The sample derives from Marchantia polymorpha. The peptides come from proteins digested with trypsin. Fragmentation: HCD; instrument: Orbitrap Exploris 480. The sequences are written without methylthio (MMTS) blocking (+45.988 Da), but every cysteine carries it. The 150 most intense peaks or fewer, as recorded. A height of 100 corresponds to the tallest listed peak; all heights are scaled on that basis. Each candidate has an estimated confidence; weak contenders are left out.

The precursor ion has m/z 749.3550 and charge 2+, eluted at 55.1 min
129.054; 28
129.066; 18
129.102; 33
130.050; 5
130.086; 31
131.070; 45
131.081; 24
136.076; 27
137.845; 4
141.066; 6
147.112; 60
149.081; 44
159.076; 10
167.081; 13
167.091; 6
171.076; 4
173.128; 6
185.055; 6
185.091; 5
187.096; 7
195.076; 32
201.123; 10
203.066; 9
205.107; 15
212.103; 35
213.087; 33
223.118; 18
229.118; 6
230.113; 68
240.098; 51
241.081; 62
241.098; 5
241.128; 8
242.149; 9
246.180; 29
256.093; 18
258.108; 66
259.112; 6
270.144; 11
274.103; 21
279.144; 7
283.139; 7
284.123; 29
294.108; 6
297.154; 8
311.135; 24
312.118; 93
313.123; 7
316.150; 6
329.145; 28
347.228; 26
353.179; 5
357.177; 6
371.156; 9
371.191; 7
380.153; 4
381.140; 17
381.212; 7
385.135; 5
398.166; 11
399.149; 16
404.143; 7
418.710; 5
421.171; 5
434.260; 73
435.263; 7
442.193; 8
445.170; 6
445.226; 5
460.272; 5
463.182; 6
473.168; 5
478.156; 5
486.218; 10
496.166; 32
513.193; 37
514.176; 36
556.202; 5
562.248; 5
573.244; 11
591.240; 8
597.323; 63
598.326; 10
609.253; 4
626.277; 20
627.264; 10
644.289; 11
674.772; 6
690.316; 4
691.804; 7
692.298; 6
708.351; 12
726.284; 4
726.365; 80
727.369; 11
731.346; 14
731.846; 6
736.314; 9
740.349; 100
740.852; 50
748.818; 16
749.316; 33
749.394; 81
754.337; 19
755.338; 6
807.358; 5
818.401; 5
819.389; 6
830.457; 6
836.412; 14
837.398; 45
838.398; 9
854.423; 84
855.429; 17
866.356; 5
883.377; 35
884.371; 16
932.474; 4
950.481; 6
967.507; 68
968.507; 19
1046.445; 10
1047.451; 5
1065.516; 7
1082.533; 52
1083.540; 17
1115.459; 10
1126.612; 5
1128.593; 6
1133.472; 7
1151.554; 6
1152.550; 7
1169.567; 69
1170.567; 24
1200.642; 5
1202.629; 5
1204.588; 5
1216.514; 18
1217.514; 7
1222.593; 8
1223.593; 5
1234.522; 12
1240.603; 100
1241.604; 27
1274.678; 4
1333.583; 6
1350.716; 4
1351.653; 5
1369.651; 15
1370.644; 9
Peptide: QEASDLQEYSTVK
Estimated confidence: 99%
Chemical formula: C63H100N16O26
Calculated mass: 1496.6995 Da
Error: -2.7 ppm
Observed mass: 1496.695 Da
Interpreted peaks:
129.102 y1-H2O
130.086 y1-NH3
131.081 internal-AS-CO
136.076 Imm-Y
141.066 internal-AS-H2O
147.112 y1
159.076 internal-AS
173.128 internal-TV-CO
185.055 internal-SD-H2O
201.123 internal-TV
203.066 internal-SD
229.118 internal-DL
230.113 a2
240.098 b2-H2O
241.081 b2-NH3
241.098 b2-H2O+i
242.149 internal-LQ
246.180 y2
256.093 internal-ASD-H2O
258.108 b2
259.112 b2+i
274.103 internal-ASD
311.135 b3-H2O
312.118 b3-NH3
313.123 b3-NH3+i
316.150 internal-SDL
329.145 b3
347.228 y3
353.179 internal-LQE-H2O
357.177 internal-DLQ
371.191 internal-LQE
398.166 b4-H2O
399.149 b4-NH3
418.710 y7-H2O²⁺
421.171 internal-QEY
434.260 y4
435.263 y4+i
486.218 internal-DLQE
513.193 b5-H2O
514.176 b5-NH3
597.323 y5
598.326 y5+i
626.277 b6-H2O
627.264 b6-NH3
644.289 b6
708.351 y6-H2O
726.365 y6
727.369 y6+i
740.349 precursor-H2O²⁺
740.852 precursor-H2O²⁺+i
754.337 b7-H2O
755.338 b7-H2O+i
836.412 y7-H2O
837.398 y7-NH3
838.398 y7-NH3+i
854.423 y7
855.429 y7+i
883.377 b8-H2O
950.481 y8-NH3
967.507 y8
968.507 y8+i
1046.445 b9-H2O
1047.451 b9-H2O+i
1065.516 y9-NH3
1082.533 y9
1083.540 y9+i
1133.472 b10-H2O
1151.554 y10-H2O
1152.550 y10-H2O+i
1169.567 y10
1170.567 y10+i
1222.593 y11-H2O
1223.593 y11-H2O+i
1234.522 b11-H2O
1240.603 y11
1241.604 y11+i
1333.583 b12-H2O
1369.651 y12
1370.644 y12+i